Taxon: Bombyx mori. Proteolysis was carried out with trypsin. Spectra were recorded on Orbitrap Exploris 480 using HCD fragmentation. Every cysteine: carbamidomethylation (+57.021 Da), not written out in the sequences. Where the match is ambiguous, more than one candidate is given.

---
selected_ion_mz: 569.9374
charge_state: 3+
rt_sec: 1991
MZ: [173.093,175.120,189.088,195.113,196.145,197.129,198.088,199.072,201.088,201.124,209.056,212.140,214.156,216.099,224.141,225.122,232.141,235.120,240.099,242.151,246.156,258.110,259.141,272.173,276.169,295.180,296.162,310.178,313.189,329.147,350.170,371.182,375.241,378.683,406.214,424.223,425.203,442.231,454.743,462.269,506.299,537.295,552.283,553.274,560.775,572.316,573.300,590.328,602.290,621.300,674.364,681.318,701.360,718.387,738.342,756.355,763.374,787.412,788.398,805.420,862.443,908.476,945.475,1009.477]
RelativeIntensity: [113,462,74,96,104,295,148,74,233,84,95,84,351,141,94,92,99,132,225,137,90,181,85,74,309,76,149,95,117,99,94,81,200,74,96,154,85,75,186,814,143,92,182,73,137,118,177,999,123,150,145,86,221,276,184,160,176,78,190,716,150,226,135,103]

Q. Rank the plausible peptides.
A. QLAEQEGM(ox)SQQSVTR
P(correct): 99%

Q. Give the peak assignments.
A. y5 = 590.33, y4 = 462.27, y7 = 805.42, y1 = 175.12, a2 = 214.16, y2 = 276.17, y6 = 718.39, int AE = 201.09, int EQ-H2O = 240.10, y6-NH3 = 701.36, y7-NH3 = 788.40, b7-H2O = 738.34, b5-H2O = 552.28, int EQ = 258.11, y5-NH3 = 573.30, b7 = 756.36, b4-H2O = 424.22, b3-NH3 = 296.16, int SQ-H2O = 198.09, int SQ = 216.10, b2 = 242.15, y9-CH4SO = 945.48, y5-H2O = 572.32, b3 = 313.19, int AE-CO = 173.09, y9 = 1009.48, int AEQ = 329.15, b2-H2O = 224.14, b2-NH3 = 225.12, b6-H2O = 681.32, b4-NH3 = 425.20, y2-NH3 = 259.14, int VT = 201.12, y7-H2O = 787.41, b3-H2O = 295.18, b4 = 442.23